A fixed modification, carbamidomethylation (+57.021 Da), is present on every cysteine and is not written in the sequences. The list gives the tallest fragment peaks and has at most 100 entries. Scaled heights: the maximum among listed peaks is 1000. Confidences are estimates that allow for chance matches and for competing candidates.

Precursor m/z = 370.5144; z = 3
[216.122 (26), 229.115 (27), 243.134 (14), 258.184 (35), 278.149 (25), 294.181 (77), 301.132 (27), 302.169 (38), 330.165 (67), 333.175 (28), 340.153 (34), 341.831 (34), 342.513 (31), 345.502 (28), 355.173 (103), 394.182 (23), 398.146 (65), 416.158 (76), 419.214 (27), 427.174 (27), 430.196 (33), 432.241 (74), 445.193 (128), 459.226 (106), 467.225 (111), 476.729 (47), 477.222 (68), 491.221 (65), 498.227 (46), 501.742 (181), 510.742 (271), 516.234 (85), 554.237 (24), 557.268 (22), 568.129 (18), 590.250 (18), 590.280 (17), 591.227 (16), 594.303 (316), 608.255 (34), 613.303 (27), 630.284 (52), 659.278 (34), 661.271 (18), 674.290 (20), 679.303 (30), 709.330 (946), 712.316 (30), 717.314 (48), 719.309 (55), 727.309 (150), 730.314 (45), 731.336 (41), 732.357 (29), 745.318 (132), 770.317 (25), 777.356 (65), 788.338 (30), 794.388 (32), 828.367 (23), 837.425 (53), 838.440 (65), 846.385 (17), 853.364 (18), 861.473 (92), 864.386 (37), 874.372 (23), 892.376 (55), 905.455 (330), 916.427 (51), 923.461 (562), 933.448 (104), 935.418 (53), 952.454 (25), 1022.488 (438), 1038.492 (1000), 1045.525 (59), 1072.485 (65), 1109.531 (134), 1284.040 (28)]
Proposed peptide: not identified
Precursor neutral mass: 1108.521 Da

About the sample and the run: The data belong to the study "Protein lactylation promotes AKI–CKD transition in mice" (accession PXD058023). In terms of species, the sample is from Mus musculus. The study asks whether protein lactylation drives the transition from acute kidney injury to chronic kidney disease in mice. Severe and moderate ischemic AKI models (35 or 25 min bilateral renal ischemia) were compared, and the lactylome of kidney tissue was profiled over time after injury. Sample details: material: kidney. Proteolysis was carried out with trypsin. The data come from timsTOF Pro. The peak lists were processed by MaxQuant, which moves fragments of known charge to their 1+ m/z.